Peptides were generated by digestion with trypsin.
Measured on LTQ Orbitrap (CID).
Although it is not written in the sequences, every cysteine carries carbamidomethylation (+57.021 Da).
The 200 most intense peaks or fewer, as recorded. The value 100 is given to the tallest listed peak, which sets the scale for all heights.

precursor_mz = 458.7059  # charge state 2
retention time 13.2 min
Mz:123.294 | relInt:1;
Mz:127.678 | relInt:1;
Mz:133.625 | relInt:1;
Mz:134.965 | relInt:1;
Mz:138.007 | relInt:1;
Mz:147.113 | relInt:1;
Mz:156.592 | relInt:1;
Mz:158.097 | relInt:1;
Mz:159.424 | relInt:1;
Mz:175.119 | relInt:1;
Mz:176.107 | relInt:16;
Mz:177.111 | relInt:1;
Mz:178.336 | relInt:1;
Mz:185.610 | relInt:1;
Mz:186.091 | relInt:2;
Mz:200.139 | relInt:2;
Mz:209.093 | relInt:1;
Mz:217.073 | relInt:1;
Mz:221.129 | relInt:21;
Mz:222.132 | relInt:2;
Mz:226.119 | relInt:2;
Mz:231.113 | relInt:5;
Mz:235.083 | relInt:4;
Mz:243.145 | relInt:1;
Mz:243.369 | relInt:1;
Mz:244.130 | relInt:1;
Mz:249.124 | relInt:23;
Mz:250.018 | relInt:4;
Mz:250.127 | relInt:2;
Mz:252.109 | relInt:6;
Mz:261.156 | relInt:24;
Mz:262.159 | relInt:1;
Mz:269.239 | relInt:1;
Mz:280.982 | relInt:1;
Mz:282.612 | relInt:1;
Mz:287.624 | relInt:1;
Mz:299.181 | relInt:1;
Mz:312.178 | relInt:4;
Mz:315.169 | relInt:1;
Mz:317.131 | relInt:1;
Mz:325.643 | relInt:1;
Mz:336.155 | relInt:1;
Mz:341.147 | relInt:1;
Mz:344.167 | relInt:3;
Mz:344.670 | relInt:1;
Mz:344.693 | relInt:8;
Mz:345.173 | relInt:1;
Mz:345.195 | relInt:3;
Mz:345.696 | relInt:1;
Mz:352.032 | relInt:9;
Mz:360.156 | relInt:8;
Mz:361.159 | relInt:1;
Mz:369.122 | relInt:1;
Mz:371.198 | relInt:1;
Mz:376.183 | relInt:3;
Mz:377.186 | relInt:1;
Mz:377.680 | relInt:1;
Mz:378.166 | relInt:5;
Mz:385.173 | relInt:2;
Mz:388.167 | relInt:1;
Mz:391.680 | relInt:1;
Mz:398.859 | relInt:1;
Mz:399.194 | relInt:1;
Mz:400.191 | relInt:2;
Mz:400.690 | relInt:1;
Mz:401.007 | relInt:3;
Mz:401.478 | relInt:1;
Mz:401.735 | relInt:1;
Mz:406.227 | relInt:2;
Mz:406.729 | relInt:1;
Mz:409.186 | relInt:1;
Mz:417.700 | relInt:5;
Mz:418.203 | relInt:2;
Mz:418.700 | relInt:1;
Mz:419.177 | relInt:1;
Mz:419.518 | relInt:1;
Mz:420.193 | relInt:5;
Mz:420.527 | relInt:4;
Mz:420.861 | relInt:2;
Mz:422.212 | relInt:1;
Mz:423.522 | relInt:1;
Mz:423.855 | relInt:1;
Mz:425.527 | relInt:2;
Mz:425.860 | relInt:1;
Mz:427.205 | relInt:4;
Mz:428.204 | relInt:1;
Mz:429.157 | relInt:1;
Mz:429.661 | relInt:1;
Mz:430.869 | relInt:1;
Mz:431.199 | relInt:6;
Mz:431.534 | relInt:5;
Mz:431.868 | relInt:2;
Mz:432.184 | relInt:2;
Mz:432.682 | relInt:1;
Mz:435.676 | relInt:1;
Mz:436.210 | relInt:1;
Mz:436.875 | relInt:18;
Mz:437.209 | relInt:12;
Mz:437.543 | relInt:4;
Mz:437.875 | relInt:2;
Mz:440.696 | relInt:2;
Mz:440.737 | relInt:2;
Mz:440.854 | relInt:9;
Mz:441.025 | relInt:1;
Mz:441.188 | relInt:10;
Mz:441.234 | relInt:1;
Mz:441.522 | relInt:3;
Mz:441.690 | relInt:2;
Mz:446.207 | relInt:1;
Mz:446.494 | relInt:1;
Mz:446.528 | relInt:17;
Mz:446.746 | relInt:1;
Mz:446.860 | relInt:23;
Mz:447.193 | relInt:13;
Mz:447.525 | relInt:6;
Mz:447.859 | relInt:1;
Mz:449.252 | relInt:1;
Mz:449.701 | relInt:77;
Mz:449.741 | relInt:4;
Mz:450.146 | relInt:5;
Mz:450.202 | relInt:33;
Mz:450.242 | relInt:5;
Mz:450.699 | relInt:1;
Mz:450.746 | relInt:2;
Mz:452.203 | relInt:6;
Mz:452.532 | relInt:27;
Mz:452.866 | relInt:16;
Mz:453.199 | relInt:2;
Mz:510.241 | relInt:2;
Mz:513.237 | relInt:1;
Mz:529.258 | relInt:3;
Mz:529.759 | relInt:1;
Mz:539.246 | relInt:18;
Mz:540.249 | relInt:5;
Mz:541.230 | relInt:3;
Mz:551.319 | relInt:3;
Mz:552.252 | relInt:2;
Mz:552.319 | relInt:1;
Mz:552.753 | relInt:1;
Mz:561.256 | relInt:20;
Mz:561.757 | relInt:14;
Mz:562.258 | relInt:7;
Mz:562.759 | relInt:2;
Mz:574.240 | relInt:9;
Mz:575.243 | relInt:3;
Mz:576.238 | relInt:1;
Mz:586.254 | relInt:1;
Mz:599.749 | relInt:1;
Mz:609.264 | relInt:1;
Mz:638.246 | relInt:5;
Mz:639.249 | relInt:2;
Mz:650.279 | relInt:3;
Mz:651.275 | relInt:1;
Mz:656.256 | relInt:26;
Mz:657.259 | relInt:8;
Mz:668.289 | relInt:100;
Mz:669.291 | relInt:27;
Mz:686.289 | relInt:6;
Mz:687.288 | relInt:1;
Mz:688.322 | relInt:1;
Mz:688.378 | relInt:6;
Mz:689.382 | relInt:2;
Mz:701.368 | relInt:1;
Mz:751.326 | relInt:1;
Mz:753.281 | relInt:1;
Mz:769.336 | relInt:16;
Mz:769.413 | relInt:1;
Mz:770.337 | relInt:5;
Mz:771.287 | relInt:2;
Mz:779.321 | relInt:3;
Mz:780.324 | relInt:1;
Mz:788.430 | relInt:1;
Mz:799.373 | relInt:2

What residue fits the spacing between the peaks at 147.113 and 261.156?
gap=114.043; residue=asparagine (N); residue mass=114.043

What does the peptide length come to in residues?
A total of 7 residues.

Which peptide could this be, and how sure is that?
FTEYDNK, probability 99%

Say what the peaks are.
147.11 [y1], 221.13 [a2], 222.13 [a2 isotope], 231.11 [b2-H2O], 243.15 [y2-H2O], 244.13 [y2-NH3], 249.12 [b2], 250.13 [b2 isotope], 261.16 [y2], 262.16 [y2 isotope], 325.64 [y5-H2O^2+], 360.16 [b3-H2O], 361.16 [b3-H2O isotope], 376.18 [y3], 377.19 [y3 isotope], 378.17 [b3], 385.17 [y6^2+], 449.70 [prec-H2O^2+], 450.20 [prec-H2O^2+ isotope], 450.70 [prec-H2O^2+ 2nd isotope], 513.24 [a4], 539.25 [y4], 540.25 [y4 isotope], 541.23 [b4], 638.25 [b5-H2O], 639.25 [b5-H2O isotope], 650.28 [y5-H2O], 656.26 [b5], 657.26 [b5 isotope], 668.29 [y5], 669.29 [y5 isotope], 751.33 [y6-H2O], 769.34 [y6], 770.34 [y6 isotope]

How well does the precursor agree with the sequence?
Calculation gives m/z 458.7060, hence an error of -0.2 ppm.

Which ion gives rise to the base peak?
The ion at m/z 668.289 is y5, corresponding to the last 5 residues (EYDNK), charge 1+.

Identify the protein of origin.
Staphylococcal protein (E1948_04265, A0AAE8THQ0), residues 93 to 99 (shared; other genes: 2).